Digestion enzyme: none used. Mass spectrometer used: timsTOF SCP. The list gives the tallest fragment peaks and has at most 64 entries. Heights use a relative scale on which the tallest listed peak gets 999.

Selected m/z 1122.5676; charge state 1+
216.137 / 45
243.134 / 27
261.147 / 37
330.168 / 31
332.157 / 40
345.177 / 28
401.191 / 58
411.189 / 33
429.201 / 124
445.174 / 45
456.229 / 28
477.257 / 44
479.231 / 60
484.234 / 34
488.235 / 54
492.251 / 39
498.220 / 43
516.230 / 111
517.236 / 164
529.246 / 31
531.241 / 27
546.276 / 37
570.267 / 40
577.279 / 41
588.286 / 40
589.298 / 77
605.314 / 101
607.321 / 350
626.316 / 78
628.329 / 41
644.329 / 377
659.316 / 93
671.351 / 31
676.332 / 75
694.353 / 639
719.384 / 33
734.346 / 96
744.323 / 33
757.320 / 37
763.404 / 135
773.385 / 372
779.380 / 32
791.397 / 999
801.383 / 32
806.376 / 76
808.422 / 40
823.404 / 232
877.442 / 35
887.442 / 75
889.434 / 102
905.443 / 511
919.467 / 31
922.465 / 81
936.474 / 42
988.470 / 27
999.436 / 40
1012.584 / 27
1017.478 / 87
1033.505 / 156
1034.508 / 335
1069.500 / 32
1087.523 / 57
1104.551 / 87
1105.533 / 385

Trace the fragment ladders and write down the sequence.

Precursor neutral mass is 1121.560 Da (m/z 1122.5676, charge state 1+).

Reading from the C-terminal end, the y series starts at water plus a proton (19.018):
y 332.157: +313.139 = a gap, left open
y 479.231: +147.074 = F
y 607.321: +128.090 = K
y 694.353: +87.032 = S
y 823.404: +129.051 = E
y 936.474: +113.070 = L/I
What is left from the last y ion to MH+: 186.09 = perhaps W, or S + V (order unknown)

Here is the b series, read from the N-terminus and starting from a proton (1.007):
b 429.201: +428.194 = a gap, left open
b 516.230: +87.029 = S
b 644.329: +128.099 = K
b 791.397: +147.068 = F
b 905.443: +114.046 = N
b 1033.505: +128.062 = Q
Delta mass, final b ion to full peptide (MH+ minus water): 71.05 = A

Sequence with mass gaps: {186.09}LESKFNQA. Mass does not tell L from I, so L stands for either.

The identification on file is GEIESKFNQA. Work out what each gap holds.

186.09 = GE (calculated 186.064)
The whole peptide comes to 1121.535 Da, against 1121.560 measured.

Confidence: 0.90
Labelled peaks:
216.137	SK internal
243.134	EI internal
330.168	IES internal
332.157	y3+
345.177	ESK internal
429.201	b4+
479.231	y4+
488.235	a5+
492.251	ESKF internal
498.220	b5-H2O+
516.230	b5+
607.321	y5+
626.316	b6-H2O+
644.329	b6+
676.332	y6-H2O+
694.353	y6+
763.404	a7+
773.385	b7-H2O+
791.397	b7+
806.376	y7-NH3+
823.404	y7+
877.442	a8+
887.442	b8-H2O+
905.443	b8+
919.467	y8-NH3+
936.474	y8+
1033.505	b9+
1104.551	prec-H2O+
1105.533	prec-NH3+